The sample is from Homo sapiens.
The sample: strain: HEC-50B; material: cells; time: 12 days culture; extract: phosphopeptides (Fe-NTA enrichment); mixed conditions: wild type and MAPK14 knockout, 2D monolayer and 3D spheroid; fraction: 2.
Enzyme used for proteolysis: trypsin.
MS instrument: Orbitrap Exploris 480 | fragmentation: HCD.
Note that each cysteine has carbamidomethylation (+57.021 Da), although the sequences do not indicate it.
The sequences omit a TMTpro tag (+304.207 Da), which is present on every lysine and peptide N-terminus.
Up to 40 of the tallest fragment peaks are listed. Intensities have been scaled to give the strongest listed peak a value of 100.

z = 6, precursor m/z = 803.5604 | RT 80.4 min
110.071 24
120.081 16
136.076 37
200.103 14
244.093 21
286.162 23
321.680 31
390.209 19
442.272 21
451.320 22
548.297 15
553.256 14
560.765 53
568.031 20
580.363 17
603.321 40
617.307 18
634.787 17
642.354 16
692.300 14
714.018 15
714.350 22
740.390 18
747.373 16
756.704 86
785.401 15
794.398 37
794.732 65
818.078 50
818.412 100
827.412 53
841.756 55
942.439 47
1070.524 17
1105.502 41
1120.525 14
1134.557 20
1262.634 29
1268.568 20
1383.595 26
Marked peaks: 390.21 y3 +NTR, 603.32 y5 +NV, 827.41 y7 +SH, 942.44 y8 +D, 1105.50 y9 +Y, 553.26 y9 2+, 1268.57 y10 +Y, 634.79 y10 2+, 1383.60 y11 +D, 692.30 y11 2+, 442.27 b1 +H, 286.16 b2 2+ +E, 642.35 b3 +A, 321.68 b3 2+, 1120.53 b7, 560.77 b7 2+, 617.31 b8 2+ +L, 1070.52 b16 2+, 714.02 b16 3+, 1134.56 b17 2+ +Q, 756.70 b17 3+, 794.40 b18 3+ +I, 818.08 b19 3+ +A, 841.76 b20 3+ +A, 200.10 AQ internal, 244.09 QD internal, 110.07 Imm-H, 120.08 Imm-F, 136.08 Imm-Y, 714.35 b16 3+ isotope, 794.73 b18 3+ isotope, 818.41 b19 3+ isotope
Peptide: HEAFESDLAAHQDRVEQIAAIAQELNELDYYDSHNVNTR, 0.90
Elemental formula: C201[13C]7H316N58[15N]2O72
Precursor error: +2.1 ppm
Intensity explained: 87%
Cleavages seen: 17 of 38
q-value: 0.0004
Organism: Homo sapiens
Stretches of unproven order: F4-D7, A9-E16, I21-L28, S33-H34, N35-V36, N37-R39